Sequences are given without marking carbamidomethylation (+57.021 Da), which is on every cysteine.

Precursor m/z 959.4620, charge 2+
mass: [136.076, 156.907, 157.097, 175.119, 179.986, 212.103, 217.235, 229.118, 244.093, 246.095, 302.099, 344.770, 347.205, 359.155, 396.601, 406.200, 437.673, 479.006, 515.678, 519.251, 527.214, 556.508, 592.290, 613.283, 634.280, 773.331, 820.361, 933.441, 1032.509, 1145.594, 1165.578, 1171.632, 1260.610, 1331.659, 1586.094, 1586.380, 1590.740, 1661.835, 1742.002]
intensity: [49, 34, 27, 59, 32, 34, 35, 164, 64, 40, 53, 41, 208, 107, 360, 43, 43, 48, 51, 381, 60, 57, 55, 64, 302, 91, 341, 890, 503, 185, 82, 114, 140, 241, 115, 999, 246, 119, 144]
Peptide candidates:
#1 IDVGSDADLVIWDGDATR (almost certain)
Elemental formula: C82H128N22O31; Calculated monoisotopic mass: 1916.9116 Da; Precursor error: -1.1 ppm; Matched intensity: 60%; Cleavages seen: 12 of 17; From protein: dihydropyrimidinase (G4VES1); Taxon: Schistosoma mansoni; Residues whose order the peaks leave open: I1-D2, G4-D6, G14-D15, A16-T17
Peak assignments: 157.097 -> int(VG) | 175.119 -> y1 | 229.118 -> b2 | 244.093 -> int(GDA) | 302.099 -> int(DAD) | 347.205 -> y3 | 359.155 -> int(DVGS) | 519.251 -> y5 | 634.280 -> y6 | 773.331 -> b8 | 820.361 -> y7 | 933.441 -> y8 | 1032.509 -> y9 | 1145.594 -> y10 | 1260.610 -> y11 | 1331.659 -> y12 | 1590.740 -> y15

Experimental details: Sample organism: Schistosoma mansoni. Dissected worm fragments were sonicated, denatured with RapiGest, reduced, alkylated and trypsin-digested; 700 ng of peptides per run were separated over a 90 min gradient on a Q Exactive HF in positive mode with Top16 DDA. Peptides were produced with trypsin as the protease. Instrument used: Q Exactive HF.